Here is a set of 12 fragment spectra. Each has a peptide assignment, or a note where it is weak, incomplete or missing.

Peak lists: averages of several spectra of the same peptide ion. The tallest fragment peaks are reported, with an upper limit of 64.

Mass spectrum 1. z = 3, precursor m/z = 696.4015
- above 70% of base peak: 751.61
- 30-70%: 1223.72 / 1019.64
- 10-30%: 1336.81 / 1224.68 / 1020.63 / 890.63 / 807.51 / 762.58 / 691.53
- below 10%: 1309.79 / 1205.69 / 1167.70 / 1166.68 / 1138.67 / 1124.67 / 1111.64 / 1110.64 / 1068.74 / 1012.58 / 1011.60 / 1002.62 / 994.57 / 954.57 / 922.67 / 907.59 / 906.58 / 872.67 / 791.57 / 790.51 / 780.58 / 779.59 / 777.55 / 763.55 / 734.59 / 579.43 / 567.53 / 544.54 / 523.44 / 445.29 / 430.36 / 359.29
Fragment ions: y7 = 751.61, y10 = 1068.74, b6 = 691.53, b7 = 762.58, b8 = 890.63, b9 = 1019.64, b10 = 1166.68, b11 = 1223.72, b12 = 1336.81, y5-H2O = 523.44, b9-NH3 = 1002.62, b11-H2O = 1205.69, b7 isotope = 763.55, b9 isotope = 1020.63, b10 isotope = 1167.70, b11 isotope = 1224.68
Call: LVIDHLAQEFGLPLLPPSK
Conf.: 0.90

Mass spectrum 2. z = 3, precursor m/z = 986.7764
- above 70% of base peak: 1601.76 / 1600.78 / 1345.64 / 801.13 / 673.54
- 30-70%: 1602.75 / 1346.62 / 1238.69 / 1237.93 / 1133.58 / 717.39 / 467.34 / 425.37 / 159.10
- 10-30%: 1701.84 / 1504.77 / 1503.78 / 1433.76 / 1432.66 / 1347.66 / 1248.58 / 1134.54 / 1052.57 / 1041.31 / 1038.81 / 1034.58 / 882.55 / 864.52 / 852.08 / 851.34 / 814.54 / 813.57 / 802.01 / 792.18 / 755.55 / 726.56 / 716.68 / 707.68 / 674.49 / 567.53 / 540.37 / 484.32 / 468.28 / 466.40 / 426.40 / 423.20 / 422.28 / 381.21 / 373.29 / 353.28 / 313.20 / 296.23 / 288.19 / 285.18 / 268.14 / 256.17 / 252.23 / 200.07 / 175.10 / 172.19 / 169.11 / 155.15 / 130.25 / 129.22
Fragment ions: y1 = 175.10, y2 = 288.19, y3 = 425.37, y4 = 540.37, y5 = 726.56, y6 = 813.57, y8 = 1133.58, y8++ = 567.53, y9 = 1248.58, y10 = 1345.64, y10++ = 673.54, y11 = 1432.66, y12 = 1503.78, y13 = 1600.78, y13++ = 801.13, y14 = 1701.84, y14++ = 851.34, y17++ = 1038.81, y21++ = 1237.93, b2 = 200.07, b3 = 313.20, b3-NH3 = 296.23, b4-NH3 = 353.28, b5-H2O = 467.34, a2 = 172.19, a3 = 285.18, imm. W = 159.10, y3 isotope = 426.40, y8 isotope = 1134.54, y10 isotope = 1346.62, y11 isotope = 1433.76, y12 isotope = 1504.77, y13 isotope = 1601.76
Call: QALGN(+0.98)PSTLSTWTPASPDC(+57.02)C(+57.02)SWDHLR
Conf.: 0.95

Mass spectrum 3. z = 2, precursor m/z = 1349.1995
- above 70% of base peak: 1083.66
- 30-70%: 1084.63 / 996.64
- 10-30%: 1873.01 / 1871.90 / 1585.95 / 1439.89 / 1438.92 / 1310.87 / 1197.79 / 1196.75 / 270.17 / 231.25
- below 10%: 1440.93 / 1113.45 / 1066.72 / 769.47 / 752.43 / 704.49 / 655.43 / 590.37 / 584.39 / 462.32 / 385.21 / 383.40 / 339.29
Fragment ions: y5 = 590.37, y9 = 996.64, y10 = 1083.66, y11 = 1196.75, y12++ = 655.43, y13 = 1438.92, y14 = 1585.95, y17 = 1871.90, b2 = 231.25, y10-NH3 = 1066.72, y10 isotope = 1084.63, y11 isotope = 1197.79, y13 isotope = 1439.89, y17 isotope = 1873.01
Call: MVLPGDNVTANFELISPVPLETGQR
Conf.: 0.90

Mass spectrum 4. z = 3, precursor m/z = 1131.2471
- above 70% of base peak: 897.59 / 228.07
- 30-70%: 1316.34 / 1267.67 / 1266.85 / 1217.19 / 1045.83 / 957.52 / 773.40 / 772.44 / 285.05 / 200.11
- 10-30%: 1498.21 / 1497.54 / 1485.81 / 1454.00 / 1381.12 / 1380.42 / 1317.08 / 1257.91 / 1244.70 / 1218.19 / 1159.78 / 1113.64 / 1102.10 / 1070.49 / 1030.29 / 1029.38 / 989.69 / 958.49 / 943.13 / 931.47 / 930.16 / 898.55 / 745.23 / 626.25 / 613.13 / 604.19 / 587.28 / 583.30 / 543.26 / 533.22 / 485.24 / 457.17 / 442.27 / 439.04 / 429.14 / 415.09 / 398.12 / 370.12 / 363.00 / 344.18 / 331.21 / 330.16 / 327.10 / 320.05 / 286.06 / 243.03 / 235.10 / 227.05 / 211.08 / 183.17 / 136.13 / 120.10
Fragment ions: y5 = 533.22, y6 = 604.19, y8 = 772.44, y10 = 957.52, y11 = 1070.49, y15 = 1485.81, y20++ = 1045.83, y21++ = 1102.10, y22++ = 1159.78, y23++ = 1217.19, y24++ = 1266.85, y25++ = 1316.34, y26++ = 1381.12, y27++ = 1454.00, y28++ = 1498.21, b2 = 228.07, b3 = 285.05, b4 = 398.12, b5 = 485.24, y4-NH3 = 429.14, y6-NH3 = 587.28, b2-NH3 = 211.08, a5 = 457.17, a2 or y2-H2O = 200.11, y18++ or a9 = 931.47, imm. F = 120.10, y8 isotope = 773.40, y10 isotope = 958.49
Call: NLGLSFQ(+0.98)VVDDILDFTQSAEQLGKPAASDLAK
Conf.: 0.90
Lower-ranked matches: NLGLSFQVVDDILDFTQ(+0.98)SAEQLGKPAASDLAK (0.05)
The peaks do not settle the modification site.

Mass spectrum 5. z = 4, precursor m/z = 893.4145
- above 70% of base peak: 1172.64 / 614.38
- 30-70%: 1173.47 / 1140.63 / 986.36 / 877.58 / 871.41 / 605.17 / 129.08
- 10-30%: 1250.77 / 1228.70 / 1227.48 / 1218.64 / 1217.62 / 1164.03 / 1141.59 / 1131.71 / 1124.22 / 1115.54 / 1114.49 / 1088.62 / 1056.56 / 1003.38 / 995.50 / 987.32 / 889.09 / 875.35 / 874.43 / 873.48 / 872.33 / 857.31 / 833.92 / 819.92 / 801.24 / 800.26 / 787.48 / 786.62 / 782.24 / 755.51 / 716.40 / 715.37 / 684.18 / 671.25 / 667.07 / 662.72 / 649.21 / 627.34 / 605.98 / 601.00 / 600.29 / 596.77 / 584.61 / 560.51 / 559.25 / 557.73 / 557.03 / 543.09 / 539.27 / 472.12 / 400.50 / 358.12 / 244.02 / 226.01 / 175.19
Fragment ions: y1 = 175.19, y5 = 559.25, y8 = 874.43, y11 = 1217.62, y18++ = 995.50, y20++ = 1088.62, y21++ = 1124.22, y22++ = 1172.64, y23+++ = 819.92, b4 = 472.12, b5 = 543.09, b6 = 671.25, b7 = 800.26, b8 = 871.41, b9 = 986.36, b10 = 1114.49, b10++ = 557.73, b11 = 1227.48, b11++ = 614.38, b12++ = 662.72, a1 = 129.08, b24+++ or y8-NH3 = 857.31, parent-H2O++++ = 889.09, b7 isotope = 801.24, b8 isotope = 872.33, b9 isotope = 987.32, b10 isotope = 1115.54
Call: RAEDAQEADKLPAGESDQASM(+15.99)HSQQEADVTALR
Conf.: 0.99

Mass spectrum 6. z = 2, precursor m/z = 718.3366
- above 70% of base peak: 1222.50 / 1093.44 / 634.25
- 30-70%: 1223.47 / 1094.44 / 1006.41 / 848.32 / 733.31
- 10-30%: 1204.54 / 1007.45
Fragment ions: y6 = 634.25, y7 = 733.31, y8 = 848.32, y10 = 1006.41, y11 = 1093.44, y12 = 1222.50, y12-H2O = 1204.54, y10 isotope = 1007.45, y11 isotope = 1094.44, y12 isotope = 1223.47
Call: NVESSADVGNSQTK
Conf.: 0.90

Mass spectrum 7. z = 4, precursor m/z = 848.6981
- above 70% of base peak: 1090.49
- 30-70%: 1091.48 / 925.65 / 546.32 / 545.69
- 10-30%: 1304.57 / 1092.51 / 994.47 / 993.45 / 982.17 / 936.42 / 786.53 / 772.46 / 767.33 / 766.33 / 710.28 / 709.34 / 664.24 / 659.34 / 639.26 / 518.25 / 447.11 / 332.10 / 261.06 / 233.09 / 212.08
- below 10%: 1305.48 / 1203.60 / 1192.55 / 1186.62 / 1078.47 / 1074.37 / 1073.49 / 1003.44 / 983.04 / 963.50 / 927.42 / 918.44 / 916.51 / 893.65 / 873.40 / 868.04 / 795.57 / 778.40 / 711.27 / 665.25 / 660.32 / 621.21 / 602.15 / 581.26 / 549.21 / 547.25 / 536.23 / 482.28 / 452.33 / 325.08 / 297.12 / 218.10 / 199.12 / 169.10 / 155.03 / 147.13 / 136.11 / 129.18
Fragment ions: y1 = 147.13, y2 = 218.10, y4 = 452.33, y5 = 581.26, y7 = 709.34, y8 = 766.33, y10 = 936.42, y11 = 993.45, y12 = 1090.49, y12++ = 545.69, y13 = 1203.60, b2 = 261.06, b3 = 332.10, b4 = 447.11, b5 = 546.32, b6 = 659.34, b10 = 1073.49, b14++ = 786.53, b16++ = 925.65, b17++ = 982.17, y10-H2O = 918.44, b16-H2O++ = 916.51, b24-H2O++ = 1304.57, a2 = 233.09, a5 = 518.25, b11 or y23-H2O++ = 1186.62, imm. Y = 136.11, b5 isotope = 547.25, b6 isotope = 660.32, y8 isotope = 767.33, y12 isotope = 1091.48
Call: M(+15.99)IADVLLDDALKEQYDLILLPGGLGGAEAYAK
Conf.: 0.99

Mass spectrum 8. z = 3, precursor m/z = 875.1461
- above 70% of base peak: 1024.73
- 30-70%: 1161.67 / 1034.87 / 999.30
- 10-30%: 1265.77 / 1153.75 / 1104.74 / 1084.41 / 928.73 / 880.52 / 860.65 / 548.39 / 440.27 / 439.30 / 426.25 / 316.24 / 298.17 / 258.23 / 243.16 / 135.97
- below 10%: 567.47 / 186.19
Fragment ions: y9 = 1024.73, y11 = 1265.77, y19++ = 999.30, y20++ = 1034.87, y21++ = 1084.41, b5-H2O = 439.30, b5-NH3 = 440.27
Call: LTGNAVAAAMAGDTNLKPVVQVVDLR
Conf.: 0.60

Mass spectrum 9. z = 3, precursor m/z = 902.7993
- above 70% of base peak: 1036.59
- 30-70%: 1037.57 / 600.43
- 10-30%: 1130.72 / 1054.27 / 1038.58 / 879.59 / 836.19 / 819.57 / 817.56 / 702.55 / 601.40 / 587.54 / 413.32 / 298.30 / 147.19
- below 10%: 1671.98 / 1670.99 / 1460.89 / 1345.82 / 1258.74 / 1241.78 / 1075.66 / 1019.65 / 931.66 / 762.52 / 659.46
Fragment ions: y1 = 147.19, y5 = 587.54, y6 = 702.55, y7 = 817.56, y10 = 1130.72, y11 = 1258.74, y12 = 1345.82, y13 = 1460.89, y15 = 1670.99, y15++ = 836.19, y19++ = 1054.27, b6 = 600.43, b10 = 1036.59, y11-NH3 = 1241.78, b10-NH3 = 1019.65, a9 = 879.59, b6 isotope = 601.40, b10 isotope = 1037.57
Call: REGGEAPPIEPLDSQLSLDDLDVIK
Conf.: 0.90

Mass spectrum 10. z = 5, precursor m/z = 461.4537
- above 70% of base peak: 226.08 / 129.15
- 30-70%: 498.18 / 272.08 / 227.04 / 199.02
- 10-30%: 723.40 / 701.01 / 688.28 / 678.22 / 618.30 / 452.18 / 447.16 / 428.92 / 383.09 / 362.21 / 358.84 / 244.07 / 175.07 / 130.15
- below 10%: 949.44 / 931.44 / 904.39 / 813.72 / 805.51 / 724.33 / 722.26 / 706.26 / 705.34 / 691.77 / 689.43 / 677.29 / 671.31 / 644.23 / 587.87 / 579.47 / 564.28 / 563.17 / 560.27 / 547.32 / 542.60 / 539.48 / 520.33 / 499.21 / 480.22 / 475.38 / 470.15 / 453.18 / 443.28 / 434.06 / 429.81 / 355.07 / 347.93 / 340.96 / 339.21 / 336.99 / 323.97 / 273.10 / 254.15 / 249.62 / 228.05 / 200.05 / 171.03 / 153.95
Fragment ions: y1 = 175.07, y2 = 272.08, y4 = 498.18, y4++ = 249.62, y6 = 723.40, y6++ = 362.21, y8 = 949.44, y8++ = 475.38, y10++ = 587.87, y12++ = 701.01, y14+++ = 542.60, b3 = 323.97, b4 = 452.18, y2-H2O = 254.15, y3-H2O = 383.09, y4-H2O = 480.22, y6-H2O = 705.34, y8-H2O = 931.44, y12-H2O++ = 691.77, a2 = 199.02, b4 isotope = 453.18, y4 isotope = 499.21, y6 isotope = 724.33
Call: PEPKPEPKPEPKPEPKPEPR
Conf.: 0.99

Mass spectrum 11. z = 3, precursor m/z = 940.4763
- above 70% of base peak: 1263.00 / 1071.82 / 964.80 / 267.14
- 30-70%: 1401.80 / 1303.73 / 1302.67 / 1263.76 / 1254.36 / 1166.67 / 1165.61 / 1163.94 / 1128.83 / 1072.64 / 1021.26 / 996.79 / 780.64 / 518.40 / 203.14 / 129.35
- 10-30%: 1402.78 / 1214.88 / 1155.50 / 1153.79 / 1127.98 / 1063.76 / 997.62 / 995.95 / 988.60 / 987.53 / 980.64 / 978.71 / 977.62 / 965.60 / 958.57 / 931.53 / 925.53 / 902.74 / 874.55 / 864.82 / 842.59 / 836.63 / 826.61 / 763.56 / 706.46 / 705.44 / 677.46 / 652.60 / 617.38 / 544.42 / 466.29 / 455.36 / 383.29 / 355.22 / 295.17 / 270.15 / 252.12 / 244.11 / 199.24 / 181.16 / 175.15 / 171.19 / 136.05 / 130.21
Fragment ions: y1 = 175.15, y5 = 518.40, y6 = 617.38, y7 = 780.64, y9 = 980.64, y11 = 1166.67, y12 = 1303.73, y12++ = 652.60, y21++ = 1128.83, y22++ = 1163.94, y23++ = 1214.88, y24++ = 1263.00, y24+++ = 842.59, b2 = 295.17, b6 = 677.46, a2 = 267.14, imm. Y = 136.05
Call: M(+15.99)FPTAITLGNNQIVHGQ(+0.98)SLYVGTQGR
Conf.: 0.30
Lower-ranked matches: M(+15.99)FPTAITLGN(+0.98)NQIVHGQSLYVGTQGR (0.25); M(+15.99)FPTAITLGNN(+0.98)QIVHGQSLYVGTQGR (0.25); M(+15.99)FPTAITLGNNQ(+0.98)IVHGQSLYVGTQGR (0.15)
The peaks do not settle the modification site.

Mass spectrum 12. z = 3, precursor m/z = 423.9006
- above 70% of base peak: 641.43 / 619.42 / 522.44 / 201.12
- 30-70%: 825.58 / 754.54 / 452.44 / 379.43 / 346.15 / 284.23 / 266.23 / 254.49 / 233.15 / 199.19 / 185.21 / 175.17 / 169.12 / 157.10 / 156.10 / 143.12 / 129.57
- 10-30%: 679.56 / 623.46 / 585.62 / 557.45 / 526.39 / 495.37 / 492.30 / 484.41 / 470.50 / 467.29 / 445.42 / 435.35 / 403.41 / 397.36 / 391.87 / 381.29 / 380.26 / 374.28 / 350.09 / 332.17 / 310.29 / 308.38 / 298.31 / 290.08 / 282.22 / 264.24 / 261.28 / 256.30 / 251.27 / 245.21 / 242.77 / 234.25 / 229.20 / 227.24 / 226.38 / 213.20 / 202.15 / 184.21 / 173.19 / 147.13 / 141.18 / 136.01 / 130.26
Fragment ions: y1 = 147.13, y2 = 284.23, y3 = 397.36, y4 = 526.39, y5 = 641.43, y6 = 754.54, y7 = 825.58, b2 = 261.28, b3 = 374.28, b4 = 445.42, y2-H2O = 266.23, y3-H2O = 379.43, a2 = 233.15, y3-H2O isotope = 380.26
Call: M(+15.99)LLAAIDELHK
Conf.: 0.99

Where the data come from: Origin (species): Zea mays. Fragmented by HCD. The fragment scans are low resolution (about ±0.5 m/z).